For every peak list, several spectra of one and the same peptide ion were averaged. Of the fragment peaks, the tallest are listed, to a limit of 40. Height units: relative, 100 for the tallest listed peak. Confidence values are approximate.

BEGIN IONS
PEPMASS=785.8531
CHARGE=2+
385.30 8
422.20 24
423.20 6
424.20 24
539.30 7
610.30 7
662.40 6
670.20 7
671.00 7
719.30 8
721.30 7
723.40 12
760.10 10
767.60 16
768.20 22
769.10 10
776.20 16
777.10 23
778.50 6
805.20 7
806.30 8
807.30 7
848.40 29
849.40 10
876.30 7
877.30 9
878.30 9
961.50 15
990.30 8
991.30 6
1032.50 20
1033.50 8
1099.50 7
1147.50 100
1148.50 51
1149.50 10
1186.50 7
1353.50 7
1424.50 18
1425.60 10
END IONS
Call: LRDNYGELADCCAK
P(correct): 0.99
Formula: C64H103N19O23S2; Calculated mass: 1569.6916 Da; Cleavages seen: 9 of 13; Protein match: Albumin (Alb, P02770); Position in protein: 104-117; Stretches of unproven order: L1-D3, N4-Y5
Peak labels:
1147.50,b10
1148.50,b10 iso1
848.40,b7
424.20,y4
777.10,parent-H2O 2+
1032.50,b9
1424.50,b13
961.50,b8
723.40,y7
849.40,b7 iso1
1425.60,b13 iso1
1033.50,b9 iso1
719.30,b6
385.30,b3
1186.50,y11
539.30,y5
1353.50,b12
610.30,y6
662.40,b5

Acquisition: The sample was prepared from Rattus norvegicus. These are CID spectra. Fragment masses are of low resolution, good to about 0.5 m/z.